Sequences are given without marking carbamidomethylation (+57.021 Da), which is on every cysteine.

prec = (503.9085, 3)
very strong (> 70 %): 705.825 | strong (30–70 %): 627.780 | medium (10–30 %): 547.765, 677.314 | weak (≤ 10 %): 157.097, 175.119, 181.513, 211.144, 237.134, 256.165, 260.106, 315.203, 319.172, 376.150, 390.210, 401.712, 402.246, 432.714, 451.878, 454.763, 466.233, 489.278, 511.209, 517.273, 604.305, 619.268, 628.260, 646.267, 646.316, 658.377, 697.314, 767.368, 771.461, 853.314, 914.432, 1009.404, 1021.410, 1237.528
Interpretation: VGVCYEREDNLR (prob. 99%)
Modified residues: only the fixed ones
Molecular formula: C62H100N20O22S
Monoisotopic mass: 1508.7042 Da
Precursor mass error: -0.3 ppm
Bond coverage: 10 of 11
Measured neutral mass: 1508.704 Da
Order taken from the database: N10-L11
Fragment ions:
- b2, 157.097
- y1, 175.119
- b3, 256.165
- internal VC, 260.106
- y6^2, 401.712
- y3, 402.246
- y10^3, 451.878
- y7^2, 466.233
- y4, 517.273
- y8^2, 547.765
- y9-NH3^2, 619.268
- y9^2, 627.780
- y5, 646.316
- y10^2, 677.314
- y11-NH3^2, 697.314
- y11^2, 705.825
- y7-NH3, 914.432
- y9-NH3, 1237.528

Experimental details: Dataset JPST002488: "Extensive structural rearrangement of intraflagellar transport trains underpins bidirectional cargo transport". Sampled organism(s): Chlamydomonas reinhardtii. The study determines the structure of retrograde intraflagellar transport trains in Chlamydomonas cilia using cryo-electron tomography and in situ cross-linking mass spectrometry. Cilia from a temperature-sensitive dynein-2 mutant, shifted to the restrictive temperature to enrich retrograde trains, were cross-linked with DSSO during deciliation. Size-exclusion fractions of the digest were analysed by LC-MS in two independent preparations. Recorded for this sample: strain: CC-4422 (dhc1b-3, mt+); genotype: dhc1b-3 temperature-sensitive dynein-2 heavy chain mutant; material: cilia; treatment: 34 °C for 10 hours, in situ DSSO cross-linking; medium: Tris-acetate-phosphate (TAP); extract: DSSO cross-linked peptides, size exclusion chromatography fraction; fraction: SEC B12. Cleavage enzyme: trypsin. These spectra were measured on Orbitrap Eclipse.